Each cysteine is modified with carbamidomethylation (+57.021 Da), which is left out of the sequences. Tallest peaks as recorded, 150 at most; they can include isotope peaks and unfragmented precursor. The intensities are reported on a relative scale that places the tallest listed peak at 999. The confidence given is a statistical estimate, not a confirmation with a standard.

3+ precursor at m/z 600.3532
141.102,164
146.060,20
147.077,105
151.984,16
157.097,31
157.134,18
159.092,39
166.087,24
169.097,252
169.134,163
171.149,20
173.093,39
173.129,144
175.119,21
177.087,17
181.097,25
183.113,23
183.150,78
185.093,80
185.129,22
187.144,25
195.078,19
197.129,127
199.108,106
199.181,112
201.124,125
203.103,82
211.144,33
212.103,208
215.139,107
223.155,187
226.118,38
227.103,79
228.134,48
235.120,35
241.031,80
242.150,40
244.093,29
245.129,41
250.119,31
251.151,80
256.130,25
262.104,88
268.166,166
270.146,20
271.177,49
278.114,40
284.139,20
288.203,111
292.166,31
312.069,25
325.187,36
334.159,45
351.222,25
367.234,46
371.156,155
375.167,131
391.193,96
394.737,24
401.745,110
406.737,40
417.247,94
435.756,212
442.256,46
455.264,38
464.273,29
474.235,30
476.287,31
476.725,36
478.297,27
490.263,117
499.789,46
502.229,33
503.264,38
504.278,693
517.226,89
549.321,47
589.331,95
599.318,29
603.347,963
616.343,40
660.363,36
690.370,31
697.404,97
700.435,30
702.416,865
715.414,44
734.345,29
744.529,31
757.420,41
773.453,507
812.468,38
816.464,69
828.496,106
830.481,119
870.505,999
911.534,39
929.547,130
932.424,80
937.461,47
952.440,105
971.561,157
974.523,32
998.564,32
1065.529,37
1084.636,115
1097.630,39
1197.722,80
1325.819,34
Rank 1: VPNYKLITPAVVSERL (99%)
Modifications: none
Molecular formula: C83H139N21O23
Theoretical neutral mass: 1798.0353 Da
Precursor mass error: +1.4 ppm
Matched intensity: 65%
Bonds covered: 12 of 15
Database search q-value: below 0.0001
Species: Mus musculus
Marked peaks:
y2 288.20
y3 417.25
y4 504.28
y5 603.35
y6 702.42
y7 773.45
y8 870.51
y8²⁺ 435.76
y9 971.56
y10 1084.64
y11 1197.72
y12 1325.82
b2 197.13
b4 474.24
b6 715.41
b7 828.50
b8 929.55
b10 1097.63
b10²⁺ 549.32
y2-NH3 271.18
b6-H2O 697.40
b8-H2O 911.53
a2 169.13
int PA-CO 141.10
int PA 169.10
int TP-H2O 181.10
int IT-CO 187.14
int TP 199.11
int PN 212.10
int IT 215.14
int NY-CO 250.12
int PAV 268.17
int TPA 270.15
int NY 278.11
int YK 292.17
int PAVV 367.23
int PNY 375.17
int PNYK 503.26
int PNYKL 616.34

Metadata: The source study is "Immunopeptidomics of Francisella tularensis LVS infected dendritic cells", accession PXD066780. Enzyme: none (no digestion step). Spectra were acquired on Q Exactive.